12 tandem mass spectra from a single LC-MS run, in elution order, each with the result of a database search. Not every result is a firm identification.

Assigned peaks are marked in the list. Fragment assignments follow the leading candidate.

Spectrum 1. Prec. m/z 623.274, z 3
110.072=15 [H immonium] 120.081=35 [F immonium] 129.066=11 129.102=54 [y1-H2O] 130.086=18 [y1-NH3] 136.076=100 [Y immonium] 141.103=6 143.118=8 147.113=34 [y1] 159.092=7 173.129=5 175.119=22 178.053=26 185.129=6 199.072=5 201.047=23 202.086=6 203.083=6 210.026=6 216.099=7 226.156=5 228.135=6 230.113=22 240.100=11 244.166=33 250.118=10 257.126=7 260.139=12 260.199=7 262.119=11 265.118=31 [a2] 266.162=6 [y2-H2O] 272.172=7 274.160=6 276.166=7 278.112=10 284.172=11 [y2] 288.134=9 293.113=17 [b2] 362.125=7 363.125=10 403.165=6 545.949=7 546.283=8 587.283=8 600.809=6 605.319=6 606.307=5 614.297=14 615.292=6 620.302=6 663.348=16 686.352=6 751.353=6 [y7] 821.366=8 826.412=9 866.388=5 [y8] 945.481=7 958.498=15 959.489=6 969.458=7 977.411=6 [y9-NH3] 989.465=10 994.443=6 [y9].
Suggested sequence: YEFNYGVQDGHTGDHK at M+1 (0.90)
Source protein: Uncharacterized protein (GEV33_010055, A0A8J6LA72)
Location: 41-56
Taxon: Tenebrio molitor
Stretches of unproven order: Y1-E2, F3-V7, G10-D14

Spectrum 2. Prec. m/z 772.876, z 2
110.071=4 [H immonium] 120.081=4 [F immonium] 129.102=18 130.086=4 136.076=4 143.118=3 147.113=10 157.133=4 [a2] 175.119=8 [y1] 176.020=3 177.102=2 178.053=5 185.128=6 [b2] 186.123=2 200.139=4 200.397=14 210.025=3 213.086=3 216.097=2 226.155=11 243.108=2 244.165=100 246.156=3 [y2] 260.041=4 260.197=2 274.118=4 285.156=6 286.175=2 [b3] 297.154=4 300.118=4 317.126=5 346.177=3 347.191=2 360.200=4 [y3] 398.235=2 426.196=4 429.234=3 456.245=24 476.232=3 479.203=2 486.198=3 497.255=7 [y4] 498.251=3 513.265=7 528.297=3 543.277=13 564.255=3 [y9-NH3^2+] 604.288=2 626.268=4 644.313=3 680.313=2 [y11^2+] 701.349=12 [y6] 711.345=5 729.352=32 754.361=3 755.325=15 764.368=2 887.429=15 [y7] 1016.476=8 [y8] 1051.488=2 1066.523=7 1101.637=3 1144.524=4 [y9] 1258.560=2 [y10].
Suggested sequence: LATNQEWGFHNAR at M+1 (0.99)
Source protein: Actin-interacting protein 1 (GEV33_002726, A0A8J6HSL4)
Location: 517-529
Taxon: Tenebrio molitor
Stretches of unproven order: L1-A2, G8-F9

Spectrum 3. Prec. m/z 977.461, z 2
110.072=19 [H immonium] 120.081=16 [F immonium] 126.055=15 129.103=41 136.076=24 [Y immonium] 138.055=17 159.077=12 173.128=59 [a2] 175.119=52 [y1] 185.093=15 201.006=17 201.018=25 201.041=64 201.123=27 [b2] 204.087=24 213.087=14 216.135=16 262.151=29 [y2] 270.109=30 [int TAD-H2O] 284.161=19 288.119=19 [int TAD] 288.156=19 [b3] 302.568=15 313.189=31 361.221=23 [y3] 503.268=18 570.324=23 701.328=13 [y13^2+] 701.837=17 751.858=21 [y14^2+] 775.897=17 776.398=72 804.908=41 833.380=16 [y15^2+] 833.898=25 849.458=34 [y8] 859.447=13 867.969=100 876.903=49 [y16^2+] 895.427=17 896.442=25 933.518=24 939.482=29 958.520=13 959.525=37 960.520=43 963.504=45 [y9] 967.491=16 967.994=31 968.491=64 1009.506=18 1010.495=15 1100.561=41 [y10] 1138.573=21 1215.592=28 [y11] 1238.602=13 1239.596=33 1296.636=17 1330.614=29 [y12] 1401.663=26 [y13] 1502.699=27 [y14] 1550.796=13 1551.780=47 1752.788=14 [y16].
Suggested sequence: TVSYTADDHNGFNAVVSR at M+1 (0.99)
Source protein: Uncharacterized protein (GEV33_010056, A0A8J6LB46)
Location: 644-661
Taxon: Tenebrio molitor
Stretches of unproven order: T1-V2, G11-V15

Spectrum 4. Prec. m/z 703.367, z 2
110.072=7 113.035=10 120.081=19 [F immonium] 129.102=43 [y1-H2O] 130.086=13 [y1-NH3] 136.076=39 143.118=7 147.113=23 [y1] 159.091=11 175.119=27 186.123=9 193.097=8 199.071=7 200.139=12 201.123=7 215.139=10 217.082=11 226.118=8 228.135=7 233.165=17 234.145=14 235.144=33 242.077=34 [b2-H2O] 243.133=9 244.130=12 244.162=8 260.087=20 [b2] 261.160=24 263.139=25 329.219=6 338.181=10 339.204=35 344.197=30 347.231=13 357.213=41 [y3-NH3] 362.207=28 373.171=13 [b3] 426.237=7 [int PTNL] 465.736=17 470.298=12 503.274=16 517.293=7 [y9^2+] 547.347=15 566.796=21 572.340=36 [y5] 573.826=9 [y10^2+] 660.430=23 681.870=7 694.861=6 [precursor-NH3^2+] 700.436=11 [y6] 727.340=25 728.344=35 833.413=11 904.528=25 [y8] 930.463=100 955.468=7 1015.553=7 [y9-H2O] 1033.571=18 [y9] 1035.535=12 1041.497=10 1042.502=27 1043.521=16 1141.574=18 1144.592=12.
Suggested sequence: [Carbamyl]-SELEGFKPTNLK (0.85)
Source protein: RanBP2-type domain-containing protein (GEV33_013124, A0A8J6H7W6)
Location: 382-393
Taxon: Tenebrio molitor
Stretches of unproven order: S1-E2, G5-F6, P8-L11

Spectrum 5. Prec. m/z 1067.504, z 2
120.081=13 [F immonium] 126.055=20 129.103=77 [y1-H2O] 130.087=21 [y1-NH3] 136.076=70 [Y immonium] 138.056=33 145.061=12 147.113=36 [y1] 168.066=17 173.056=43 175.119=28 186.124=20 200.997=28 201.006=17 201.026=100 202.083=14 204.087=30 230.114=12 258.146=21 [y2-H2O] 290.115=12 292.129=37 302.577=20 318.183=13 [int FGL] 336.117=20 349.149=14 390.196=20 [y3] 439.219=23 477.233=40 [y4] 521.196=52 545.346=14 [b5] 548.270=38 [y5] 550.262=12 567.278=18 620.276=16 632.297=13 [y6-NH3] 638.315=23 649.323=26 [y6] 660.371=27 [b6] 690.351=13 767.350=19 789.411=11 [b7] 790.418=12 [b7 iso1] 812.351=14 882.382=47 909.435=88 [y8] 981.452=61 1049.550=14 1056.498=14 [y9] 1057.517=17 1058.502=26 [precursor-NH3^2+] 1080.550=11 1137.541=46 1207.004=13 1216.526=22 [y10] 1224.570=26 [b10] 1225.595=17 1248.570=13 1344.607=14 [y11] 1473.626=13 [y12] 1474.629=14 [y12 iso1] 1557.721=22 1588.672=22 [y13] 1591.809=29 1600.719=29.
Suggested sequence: KFGLVDEQC[Carbamidomethyl]FPYTASNEK at M+1 (0.99)
Stretches of unproven order: K1-V5, P11-Y12, N16-E17

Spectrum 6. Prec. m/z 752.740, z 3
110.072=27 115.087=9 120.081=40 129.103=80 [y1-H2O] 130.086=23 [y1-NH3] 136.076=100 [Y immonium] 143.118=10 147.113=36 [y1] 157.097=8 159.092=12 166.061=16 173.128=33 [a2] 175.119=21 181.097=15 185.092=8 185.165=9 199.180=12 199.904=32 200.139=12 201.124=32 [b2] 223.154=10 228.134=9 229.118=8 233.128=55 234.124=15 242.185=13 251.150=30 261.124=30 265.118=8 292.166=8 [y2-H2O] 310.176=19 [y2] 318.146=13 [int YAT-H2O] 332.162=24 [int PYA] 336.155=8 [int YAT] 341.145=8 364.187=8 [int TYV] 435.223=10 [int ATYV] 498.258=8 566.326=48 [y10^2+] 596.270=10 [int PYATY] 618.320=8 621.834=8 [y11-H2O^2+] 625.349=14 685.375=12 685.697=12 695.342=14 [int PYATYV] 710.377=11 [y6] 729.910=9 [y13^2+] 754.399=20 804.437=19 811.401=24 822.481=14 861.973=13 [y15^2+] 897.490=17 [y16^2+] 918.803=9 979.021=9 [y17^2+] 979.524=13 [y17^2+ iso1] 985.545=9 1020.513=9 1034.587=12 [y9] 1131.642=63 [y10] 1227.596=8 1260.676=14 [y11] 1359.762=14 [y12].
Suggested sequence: LSPYATYVVEPPKVEGTIYK at M+2 (0.99)
Source protein: 1,4-alpha-glucan branching enzyme (GEV33_005541, A0A8J6LLS2)
Location: 147-166
Taxon: Tenebrio molitor
Stretches of unproven order: L1-S2, T6-Y7, P12-V14, E15-I18

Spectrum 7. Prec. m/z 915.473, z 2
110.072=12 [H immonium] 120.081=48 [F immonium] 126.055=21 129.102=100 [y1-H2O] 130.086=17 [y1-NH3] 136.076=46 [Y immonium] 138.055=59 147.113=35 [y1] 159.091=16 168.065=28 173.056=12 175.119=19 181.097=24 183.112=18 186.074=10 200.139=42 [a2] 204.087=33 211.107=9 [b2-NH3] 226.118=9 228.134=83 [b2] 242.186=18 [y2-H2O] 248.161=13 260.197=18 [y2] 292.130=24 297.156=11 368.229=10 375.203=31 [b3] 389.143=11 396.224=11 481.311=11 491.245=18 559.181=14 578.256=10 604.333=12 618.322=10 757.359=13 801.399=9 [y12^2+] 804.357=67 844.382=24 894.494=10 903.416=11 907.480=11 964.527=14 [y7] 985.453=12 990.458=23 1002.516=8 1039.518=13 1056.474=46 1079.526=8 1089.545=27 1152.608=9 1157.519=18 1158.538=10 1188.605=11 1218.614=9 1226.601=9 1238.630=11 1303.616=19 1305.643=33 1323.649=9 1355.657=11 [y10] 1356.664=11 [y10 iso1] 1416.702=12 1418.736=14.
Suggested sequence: LNFVEFDHFKYELK at M+1 (0.99)
Source protein: Uncharacterized protein (GEV33_014425, A0A8J6H507)
Location: 1994-2007
Taxon: Tenebrio molitor
Stretches of unproven order: L1-N2, E5-D7, H8-E12

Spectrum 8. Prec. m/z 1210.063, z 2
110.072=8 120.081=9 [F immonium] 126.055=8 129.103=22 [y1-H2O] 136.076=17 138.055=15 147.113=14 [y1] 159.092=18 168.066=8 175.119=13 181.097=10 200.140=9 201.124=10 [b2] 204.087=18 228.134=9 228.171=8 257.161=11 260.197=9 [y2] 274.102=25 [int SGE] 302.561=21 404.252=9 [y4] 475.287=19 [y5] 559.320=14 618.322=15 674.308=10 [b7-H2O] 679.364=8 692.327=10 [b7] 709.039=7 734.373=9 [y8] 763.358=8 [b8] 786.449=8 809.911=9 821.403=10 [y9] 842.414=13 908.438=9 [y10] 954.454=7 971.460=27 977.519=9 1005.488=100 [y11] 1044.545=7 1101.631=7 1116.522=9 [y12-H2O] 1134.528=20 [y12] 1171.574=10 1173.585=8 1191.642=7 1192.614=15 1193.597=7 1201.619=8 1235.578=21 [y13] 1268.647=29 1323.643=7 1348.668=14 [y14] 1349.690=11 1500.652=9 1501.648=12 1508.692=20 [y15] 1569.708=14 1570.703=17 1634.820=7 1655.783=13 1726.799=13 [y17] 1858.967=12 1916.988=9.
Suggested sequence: VTSGEFAAFC[Carbamidomethyl]LTEPSSGSDAGSIK at M+1 (0.99)
Source protein: Very long-chain specific acyl-CoA dehydrogenase, mitochondrial (GEV33_002332, A0A8J6HVT5)
Location: 182-205
Taxon: Tenebrio molitor
Stretches of unproven order: V1-T2, S3-A7, G17-D19, G21-S22

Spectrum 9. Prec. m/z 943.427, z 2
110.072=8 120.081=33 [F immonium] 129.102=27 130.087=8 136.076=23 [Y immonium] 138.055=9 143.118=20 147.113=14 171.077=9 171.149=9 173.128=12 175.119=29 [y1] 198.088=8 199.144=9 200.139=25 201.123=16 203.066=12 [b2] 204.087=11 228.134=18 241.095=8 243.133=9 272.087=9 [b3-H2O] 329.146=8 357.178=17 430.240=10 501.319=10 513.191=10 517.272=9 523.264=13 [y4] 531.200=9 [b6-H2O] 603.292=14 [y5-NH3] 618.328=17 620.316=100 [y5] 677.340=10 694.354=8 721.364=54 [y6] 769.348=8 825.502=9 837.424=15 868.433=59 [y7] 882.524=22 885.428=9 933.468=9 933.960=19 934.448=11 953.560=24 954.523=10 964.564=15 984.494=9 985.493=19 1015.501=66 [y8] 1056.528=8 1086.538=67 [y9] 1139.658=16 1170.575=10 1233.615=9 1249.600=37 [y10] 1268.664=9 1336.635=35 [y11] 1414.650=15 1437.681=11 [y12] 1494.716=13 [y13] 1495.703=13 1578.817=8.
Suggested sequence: SDSTGTSYAFFTPSNFR at M+1 (0.99)
Source protein: RNA helicase (GEV33_011842, A0A8J6HAQ9)
Location: 505-521
Taxon: Tenebrio molitor
Stretches of unproven order: S1-D2, S3-T4, S14-F16

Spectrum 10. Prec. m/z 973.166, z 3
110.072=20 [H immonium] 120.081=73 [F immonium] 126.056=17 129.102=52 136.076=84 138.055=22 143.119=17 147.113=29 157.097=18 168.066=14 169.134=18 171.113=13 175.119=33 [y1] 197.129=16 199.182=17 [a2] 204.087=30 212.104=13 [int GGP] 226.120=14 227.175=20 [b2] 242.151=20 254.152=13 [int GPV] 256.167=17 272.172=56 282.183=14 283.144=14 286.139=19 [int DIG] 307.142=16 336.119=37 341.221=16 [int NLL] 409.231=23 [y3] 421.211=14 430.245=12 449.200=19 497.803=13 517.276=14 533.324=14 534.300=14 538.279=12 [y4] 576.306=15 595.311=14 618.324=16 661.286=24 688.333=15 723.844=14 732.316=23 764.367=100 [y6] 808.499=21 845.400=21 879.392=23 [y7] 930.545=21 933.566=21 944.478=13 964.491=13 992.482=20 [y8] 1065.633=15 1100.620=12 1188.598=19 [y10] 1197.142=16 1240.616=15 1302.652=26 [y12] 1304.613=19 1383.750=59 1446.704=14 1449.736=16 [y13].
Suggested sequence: LLANNQEDIGGNLLFGGPVLDPEEPHR at M+3 (0.85)
Source protein: GNBP1 (GNBP1, B1B5K2)
Location: 293-319
Taxon: Tenebrio molitor
Stretches of unproven order: A3-L14, P18-V19, P22-E23, P25-H26

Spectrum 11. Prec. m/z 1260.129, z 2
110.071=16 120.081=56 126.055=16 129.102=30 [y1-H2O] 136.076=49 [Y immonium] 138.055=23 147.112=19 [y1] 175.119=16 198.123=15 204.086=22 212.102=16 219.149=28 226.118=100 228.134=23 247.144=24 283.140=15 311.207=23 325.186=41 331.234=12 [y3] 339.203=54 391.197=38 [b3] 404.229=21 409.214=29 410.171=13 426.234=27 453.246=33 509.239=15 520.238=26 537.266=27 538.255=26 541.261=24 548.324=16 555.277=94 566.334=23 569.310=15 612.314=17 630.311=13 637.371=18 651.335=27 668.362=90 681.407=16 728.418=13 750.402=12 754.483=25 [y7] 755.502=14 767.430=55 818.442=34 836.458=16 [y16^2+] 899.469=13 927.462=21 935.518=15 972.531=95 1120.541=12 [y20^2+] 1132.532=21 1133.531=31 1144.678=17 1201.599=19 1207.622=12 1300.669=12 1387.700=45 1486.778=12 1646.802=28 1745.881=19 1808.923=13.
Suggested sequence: YLNYMC[Carbamidomethyl]GGNDIIANYPNLVALK at M+3 (0.40)

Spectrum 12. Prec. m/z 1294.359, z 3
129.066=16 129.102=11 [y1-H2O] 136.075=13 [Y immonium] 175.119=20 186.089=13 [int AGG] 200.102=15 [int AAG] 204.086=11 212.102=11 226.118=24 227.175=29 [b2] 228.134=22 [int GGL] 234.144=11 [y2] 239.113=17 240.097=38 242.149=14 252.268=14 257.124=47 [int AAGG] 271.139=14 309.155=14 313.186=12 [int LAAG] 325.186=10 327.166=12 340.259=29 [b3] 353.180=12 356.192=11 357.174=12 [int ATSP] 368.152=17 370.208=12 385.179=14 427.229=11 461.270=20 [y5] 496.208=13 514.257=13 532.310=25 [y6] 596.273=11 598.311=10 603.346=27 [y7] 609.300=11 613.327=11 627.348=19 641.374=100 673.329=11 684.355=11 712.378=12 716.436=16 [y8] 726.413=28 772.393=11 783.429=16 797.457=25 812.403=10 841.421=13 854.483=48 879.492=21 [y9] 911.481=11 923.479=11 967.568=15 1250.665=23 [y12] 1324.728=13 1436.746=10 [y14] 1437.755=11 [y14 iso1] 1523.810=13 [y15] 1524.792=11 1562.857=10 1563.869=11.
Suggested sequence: LIIVPSLGNFLATSPLVDDYDLSSVEELYLAAGGLSK at M+1 (0.90)
Source protein: Uncharacterized protein (GEV33_011694, A0A8J6HAR9)
Location: 274-310
Taxon: Tenebrio molitor
Stretches of unproven order: V4-L22, S24-V25, E26-L28, G33-L35, S36-K37

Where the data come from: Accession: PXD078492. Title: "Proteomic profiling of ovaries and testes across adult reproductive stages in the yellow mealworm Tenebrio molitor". The material is from Tenebrio molitor. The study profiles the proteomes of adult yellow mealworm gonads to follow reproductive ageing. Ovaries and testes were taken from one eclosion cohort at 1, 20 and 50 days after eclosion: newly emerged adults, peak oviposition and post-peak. Experimental condition: material: ovary; time: 1 days post-eclosion. Digested with trypsin. Setup: Q Exactive HF, HCD.